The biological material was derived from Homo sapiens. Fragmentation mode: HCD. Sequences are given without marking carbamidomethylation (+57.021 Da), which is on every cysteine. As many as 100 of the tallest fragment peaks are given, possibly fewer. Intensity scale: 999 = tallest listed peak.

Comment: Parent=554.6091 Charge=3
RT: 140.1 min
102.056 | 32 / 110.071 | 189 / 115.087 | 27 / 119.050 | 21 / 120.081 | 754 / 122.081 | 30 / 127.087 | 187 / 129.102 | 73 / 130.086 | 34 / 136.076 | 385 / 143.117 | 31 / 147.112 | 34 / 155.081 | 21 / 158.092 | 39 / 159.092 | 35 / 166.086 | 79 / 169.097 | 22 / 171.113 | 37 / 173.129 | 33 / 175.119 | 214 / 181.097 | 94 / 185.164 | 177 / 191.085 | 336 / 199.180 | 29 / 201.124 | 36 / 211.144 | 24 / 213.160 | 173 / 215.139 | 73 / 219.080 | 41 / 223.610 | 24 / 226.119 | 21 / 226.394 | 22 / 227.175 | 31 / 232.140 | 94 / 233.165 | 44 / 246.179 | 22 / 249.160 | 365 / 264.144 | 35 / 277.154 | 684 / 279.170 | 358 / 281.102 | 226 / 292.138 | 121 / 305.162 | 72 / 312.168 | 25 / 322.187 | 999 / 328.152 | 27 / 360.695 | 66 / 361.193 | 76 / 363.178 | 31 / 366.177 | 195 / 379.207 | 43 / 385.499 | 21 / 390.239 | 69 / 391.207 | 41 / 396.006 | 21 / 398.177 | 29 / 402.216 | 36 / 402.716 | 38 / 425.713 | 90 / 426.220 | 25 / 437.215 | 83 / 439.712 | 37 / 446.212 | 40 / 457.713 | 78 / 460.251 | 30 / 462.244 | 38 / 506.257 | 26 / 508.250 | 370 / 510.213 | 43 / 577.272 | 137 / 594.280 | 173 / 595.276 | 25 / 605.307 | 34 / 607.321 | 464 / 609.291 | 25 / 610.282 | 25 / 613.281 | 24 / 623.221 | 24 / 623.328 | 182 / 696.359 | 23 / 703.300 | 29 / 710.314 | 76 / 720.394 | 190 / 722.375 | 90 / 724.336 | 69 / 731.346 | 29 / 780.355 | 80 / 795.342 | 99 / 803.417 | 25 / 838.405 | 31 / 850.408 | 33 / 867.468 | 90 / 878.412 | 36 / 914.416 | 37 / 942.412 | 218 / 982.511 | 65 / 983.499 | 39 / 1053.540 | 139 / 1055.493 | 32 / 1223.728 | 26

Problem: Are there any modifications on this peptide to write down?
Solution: Yes, as follows: oxidation on M1.

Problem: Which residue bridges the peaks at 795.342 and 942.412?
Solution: Peak-to-peak difference 147.070; matches phenylalanine (F), residue mass 147.068.

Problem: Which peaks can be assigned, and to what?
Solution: 175.119 (y1), 322.187 (y2), 437.215 (y3), 508.250 (y4), 607.321 (y5), 720.394 (y6), 867.468 (y7), 982.511 (y8), 1053.540 (y9), 722.375 (y13++), 219.080 (b2), 510.213 (b5), 609.291 (b6), 795.342 (b8), 398.177 (b8++), 942.412 (b9), 1055.493 (b10), 158.092 (y1-NH3), 305.162 (y2-NH3), 155.081 (b2-CH4SO), 446.212 (b5-CH4SO), 731.346 (b8-CH4SO), 878.412 (b9-CH4SO), 191.085 (a2), 914.416 (a9), 143.117 (int. VA-CO), 169.097 (int. AP), 171.113 (int. VA), 185.164 (int. LV-CO), 213.160 (int. LV), 226.119 (int. APG), 292.138 (int. PGH), 363.178 (int. APGH), 391.207 (int. PGHV), 462.244 (int. PGHVA), 577.272 (int. PGHVAD), 110.071 (Imm-H), 120.081 (Imm-F)

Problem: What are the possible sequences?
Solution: M[Oxidation]APGHVADFLVADFR (prob. 99%)

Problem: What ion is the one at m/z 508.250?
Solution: That's y4 at m/z 508.250, in other words the last 4 residues (ADFR), charge 1+.